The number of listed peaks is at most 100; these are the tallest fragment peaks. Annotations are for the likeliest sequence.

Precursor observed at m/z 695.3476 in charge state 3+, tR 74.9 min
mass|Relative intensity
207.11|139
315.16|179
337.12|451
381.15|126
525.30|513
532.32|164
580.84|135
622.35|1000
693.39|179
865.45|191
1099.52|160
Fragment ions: 525.30 y5+ | 622.35 y6+ +P | 693.39 y7+ +A | 1099.52 y11+ | 315.16 b3+ +VSQ
Likeliest peptide: VSQAPGGTSSISFGDAPPPSPK
Probability: 0.90
Mods: none
Precursor error: -0.6 ppm
Share of listed intensity explained: 63%
Bond coverage: 5 of 21
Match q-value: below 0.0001
Taxon: Chlamydomonas reinhardtii
Measured neutral mass: 2083.021 Da

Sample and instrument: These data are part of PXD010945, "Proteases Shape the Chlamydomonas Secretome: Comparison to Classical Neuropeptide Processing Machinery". Species of origin: Chlamydomonas reinhardtii. Recorded for this sample: material: soluble secretome of mating gametes; extract: SDS-PAGE gel slice, tryptic digest. Digestion: trypsin. MS/MS acquired on Orbitrap Fusion.